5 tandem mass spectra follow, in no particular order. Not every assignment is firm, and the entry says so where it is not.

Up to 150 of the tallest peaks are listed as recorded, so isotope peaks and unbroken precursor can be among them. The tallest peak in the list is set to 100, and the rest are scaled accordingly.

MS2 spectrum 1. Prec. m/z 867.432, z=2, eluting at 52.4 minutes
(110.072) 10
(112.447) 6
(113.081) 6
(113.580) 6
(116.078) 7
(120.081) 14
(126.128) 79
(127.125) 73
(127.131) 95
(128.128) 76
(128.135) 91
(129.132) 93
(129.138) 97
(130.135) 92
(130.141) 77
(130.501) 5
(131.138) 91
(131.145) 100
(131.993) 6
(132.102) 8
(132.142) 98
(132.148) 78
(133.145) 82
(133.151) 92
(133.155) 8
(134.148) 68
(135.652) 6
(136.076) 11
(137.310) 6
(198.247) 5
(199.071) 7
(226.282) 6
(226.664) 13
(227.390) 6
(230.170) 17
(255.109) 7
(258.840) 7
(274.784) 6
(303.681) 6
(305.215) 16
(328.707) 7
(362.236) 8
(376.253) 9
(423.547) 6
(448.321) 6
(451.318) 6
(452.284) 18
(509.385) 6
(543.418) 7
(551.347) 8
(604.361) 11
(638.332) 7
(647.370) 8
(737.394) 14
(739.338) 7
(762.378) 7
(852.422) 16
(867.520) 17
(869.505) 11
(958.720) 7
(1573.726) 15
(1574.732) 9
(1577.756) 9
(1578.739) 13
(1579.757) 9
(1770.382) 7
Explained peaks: 737.394 = y6; 852.422 = y7 +D; 452.284 = b1 +[+304.2071]-F; 551.347 = b2 +V; 120.081 = immonium F; 305.215 = cleaved tag; 126.128 = tag reporter; 127.125 = tag reporter; 127.131 = tag reporter; 128.128 = tag reporter; 128.135 = tag reporter; 129.132 = tag reporter; 129.138 = tag reporter; 130.135 = tag reporter; 130.141 = tag reporter; 131.138 = tag reporter; 131.145 = tag reporter; 132.142 = tag reporter; 132.148 = tag reporter; 133.145 = tag reporter; 133.151 = tag reporter; 133.155 = tag reporter; 134.148 = tag reporter
Best match: [+304.2071]-FVSEDDRNSFTL (fair)

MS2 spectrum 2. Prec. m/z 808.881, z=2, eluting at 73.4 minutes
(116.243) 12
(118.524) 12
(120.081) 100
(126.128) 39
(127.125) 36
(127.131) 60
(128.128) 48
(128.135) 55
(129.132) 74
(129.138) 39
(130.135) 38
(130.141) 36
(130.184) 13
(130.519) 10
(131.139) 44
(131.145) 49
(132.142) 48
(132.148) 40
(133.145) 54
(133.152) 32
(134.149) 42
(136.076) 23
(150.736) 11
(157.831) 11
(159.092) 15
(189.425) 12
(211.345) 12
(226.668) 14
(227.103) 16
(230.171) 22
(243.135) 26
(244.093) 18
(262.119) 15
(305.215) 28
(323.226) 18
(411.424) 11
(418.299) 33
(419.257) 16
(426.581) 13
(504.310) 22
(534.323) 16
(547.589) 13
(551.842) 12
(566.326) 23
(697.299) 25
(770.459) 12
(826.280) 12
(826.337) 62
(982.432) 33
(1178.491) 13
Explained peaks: 419.257 = b1 +[+304.2071]-N; 697.299 = b3 +C[+45.9877]E; 826.337 = b4 +E; 982.432 = b6 +VG; 243.135 = y2-H2O; 120.081 = immonium F; 305.215 = cleaved tag; 126.128 = tag reporter; 127.125 = tag reporter; 127.131 = tag reporter; 128.128 = tag reporter; 128.135 = tag reporter; 129.132 = tag reporter; 129.138 = tag reporter; 130.135 = tag reporter; 130.141 = tag reporter; 131.139 = tag reporter; 131.145 = tag reporter; 132.142 = tag reporter; 132.148 = tag reporter; 133.145 = tag reporter; 133.152 = tag reporter; 134.149 = tag reporter
Best match: [+304.2071]-NC[+45.9877]EEVGLFNEL (tentative)

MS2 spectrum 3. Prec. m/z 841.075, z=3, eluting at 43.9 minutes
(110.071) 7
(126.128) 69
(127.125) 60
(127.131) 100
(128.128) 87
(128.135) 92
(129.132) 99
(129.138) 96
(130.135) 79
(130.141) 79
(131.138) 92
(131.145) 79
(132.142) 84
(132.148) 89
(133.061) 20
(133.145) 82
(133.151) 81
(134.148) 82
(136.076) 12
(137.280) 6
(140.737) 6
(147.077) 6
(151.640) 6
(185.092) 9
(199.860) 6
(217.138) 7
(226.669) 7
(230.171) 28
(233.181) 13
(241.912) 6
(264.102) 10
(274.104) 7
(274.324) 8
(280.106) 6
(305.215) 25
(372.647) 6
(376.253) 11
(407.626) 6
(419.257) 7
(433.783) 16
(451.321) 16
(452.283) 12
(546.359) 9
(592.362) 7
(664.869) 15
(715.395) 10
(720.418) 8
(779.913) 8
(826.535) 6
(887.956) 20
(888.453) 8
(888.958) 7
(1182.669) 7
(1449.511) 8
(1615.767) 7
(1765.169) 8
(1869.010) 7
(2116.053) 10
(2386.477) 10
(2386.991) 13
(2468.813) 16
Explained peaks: 264.102 = y2 +MN; 433.783 = b2++ +[+304.2071]-EK[+304.2071]; 664.869 = b6++; 715.395 = b7++ +T; 779.913 = b8++ +E; 887.956 = b10++ +TD; 274.104 = int. SEG; 136.076 = immonium Y; 305.215 = cleaved tag; 126.128 = tag reporter; 127.125 = tag reporter; 127.131 = tag reporter; 128.128 = tag reporter; 128.135 = tag reporter; 129.132 = tag reporter; 129.138 = tag reporter; 130.135 = tag reporter; 130.141 = tag reporter; 131.138 = tag reporter; 131.145 = tag reporter; 132.142 = tag reporter; 132.148 = tag reporter; 133.145 = tag reporter; 133.151 = tag reporter; 134.148 = tag reporter; 888.453 = b10++ isotope; 888.958 = b10++ 2nd isotope
Best match: [+304.2071]-EK[+304.2071]PSYDTETDPSEGLMN (good)
Formula: C95[13C]14H171N21[15N]4O40S
Calculated monoisotopic mass: 2520.2187 Da
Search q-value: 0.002
Source protein: Calcyclin-binding protein (CACYBP, Q9HB71)

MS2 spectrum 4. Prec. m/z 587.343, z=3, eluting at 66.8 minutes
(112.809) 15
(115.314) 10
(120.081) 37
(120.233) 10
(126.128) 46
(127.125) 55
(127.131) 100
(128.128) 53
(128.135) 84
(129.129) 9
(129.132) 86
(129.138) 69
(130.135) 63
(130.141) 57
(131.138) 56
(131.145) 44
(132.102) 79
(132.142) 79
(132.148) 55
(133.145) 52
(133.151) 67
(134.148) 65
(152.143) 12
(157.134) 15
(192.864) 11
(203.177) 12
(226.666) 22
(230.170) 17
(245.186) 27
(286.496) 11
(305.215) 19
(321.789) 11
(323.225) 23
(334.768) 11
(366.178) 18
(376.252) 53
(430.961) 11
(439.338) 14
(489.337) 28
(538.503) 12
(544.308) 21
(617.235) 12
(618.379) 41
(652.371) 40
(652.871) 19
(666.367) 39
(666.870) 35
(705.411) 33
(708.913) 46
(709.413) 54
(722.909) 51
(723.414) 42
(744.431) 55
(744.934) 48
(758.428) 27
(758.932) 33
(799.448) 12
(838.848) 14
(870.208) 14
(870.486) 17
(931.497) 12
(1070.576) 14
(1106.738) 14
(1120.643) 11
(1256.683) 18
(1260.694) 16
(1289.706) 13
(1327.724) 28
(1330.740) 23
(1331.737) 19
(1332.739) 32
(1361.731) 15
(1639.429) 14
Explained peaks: 245.186 = y2 +IL; 376.252 = b1 +[+304.2071]-A; 489.337 = b2 +L; 618.379 = b3 +E; 705.411 = b4 +S; 544.308 = b7++ +PER; 666.367 = b9++ +PF; 722.909 = b10++ +L; 758.428 = b11++ +A; 1070.576 = b7-NH3; 120.081 = immonium F; 305.215 = cleaved tag; 126.128 = tag reporter; 127.125 = tag reporter; 127.131 = tag reporter; 128.128 = tag reporter; 128.135 = tag reporter; 129.129 = tag reporter; 129.132 = tag reporter; 129.138 = tag reporter; 130.135 = tag reporter; 130.141 = tag reporter; 131.138 = tag reporter; 131.145 = tag reporter; 132.142 = tag reporter; 132.148 = tag reporter; 133.145 = tag reporter; 133.151 = tag reporter; 134.148 = tag reporter; 666.870 = b9++ isotope; 723.414 = b10++ isotope; 758.932 = b11++ isotope
Best match: [+304.2071]-ALESPERPFLAIL (firm)
Formula: C76[13C]7H135N17[15N]2O22
Calculated monoisotopic mass: 1759.0205 Da
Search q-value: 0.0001
Source protein: Phosphoglycerate kinase 1 (PGK1, P00558)

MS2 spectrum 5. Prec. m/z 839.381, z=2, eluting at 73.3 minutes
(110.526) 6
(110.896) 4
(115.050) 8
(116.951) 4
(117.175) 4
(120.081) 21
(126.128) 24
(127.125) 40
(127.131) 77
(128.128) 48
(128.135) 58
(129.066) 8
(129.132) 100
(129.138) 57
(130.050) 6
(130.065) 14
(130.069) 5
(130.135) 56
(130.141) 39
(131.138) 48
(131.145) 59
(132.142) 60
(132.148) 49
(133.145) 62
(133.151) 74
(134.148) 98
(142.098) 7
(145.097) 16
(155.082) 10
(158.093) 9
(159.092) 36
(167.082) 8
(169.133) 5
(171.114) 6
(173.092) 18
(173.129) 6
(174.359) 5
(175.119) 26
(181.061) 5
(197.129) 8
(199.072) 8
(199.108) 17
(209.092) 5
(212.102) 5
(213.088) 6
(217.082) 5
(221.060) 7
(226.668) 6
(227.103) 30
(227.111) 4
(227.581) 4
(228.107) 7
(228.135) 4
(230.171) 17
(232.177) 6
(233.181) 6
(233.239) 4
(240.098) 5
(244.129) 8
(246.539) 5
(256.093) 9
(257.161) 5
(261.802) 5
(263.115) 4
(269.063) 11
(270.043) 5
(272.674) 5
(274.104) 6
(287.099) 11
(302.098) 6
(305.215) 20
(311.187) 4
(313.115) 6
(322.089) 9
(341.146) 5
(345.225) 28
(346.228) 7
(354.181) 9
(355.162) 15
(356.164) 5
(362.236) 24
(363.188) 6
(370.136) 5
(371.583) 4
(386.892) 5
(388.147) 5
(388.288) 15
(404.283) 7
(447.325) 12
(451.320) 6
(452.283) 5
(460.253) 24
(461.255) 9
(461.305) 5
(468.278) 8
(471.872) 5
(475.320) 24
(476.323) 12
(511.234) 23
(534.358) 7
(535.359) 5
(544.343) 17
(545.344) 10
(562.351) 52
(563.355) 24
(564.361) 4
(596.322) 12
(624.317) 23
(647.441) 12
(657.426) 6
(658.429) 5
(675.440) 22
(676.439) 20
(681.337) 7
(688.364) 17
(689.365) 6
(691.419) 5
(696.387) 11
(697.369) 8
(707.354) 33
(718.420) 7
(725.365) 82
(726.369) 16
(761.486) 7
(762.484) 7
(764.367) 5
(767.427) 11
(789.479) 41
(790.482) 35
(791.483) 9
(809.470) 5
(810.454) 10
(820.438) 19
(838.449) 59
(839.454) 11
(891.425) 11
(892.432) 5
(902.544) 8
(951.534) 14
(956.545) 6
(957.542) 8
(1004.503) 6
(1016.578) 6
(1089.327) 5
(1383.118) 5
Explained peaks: 269.063 = y2 +TC[+45.9877]; 362.236 = b1 +[+304.2071]-G; 511.234 = b2 +C[+45.9877]; 624.317 = b3 +I; 725.365 = b4 +T; 951.534 = b6 +II; 322.089 = y3-H2O; 707.354 = b4-H2O; 820.438 = b5-H2O; 596.322 = a3; 697.369 = a4; 228.135 = int. IGG; 256.093 = int. GDT-H2O; 274.104 = int. GDT; 287.099 = int. GGGD; 305.215 = cleaved tag; 126.128 = tag reporter; 127.125 = tag reporter; 127.131 = tag reporter; 128.128 = tag reporter; 128.135 = tag reporter; 129.132 = tag reporter; 129.138 = tag reporter; 130.135 = tag reporter; 130.141 = tag reporter; 131.138 = tag reporter; 131.145 = tag reporter; 132.142 = tag reporter; 132.148 = tag reporter; 133.145 = tag reporter; 133.151 = tag reporter; 134.148 = tag reporter; 726.369 = b4 isotope
Best match: [+304.2071]-GC[+45.9877]ITIIGGGDTATC[+45.9877] (fair)

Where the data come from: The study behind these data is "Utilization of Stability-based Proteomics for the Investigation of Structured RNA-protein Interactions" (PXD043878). Taxonomy: Homo sapiens. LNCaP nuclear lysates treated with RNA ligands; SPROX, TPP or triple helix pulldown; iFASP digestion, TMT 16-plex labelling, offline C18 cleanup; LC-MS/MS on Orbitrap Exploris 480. The sample: strain: LNCaP; material: nuclear lysate. Digest: trypsin. Acquisition: HCD on Orbitrap Exploris 480.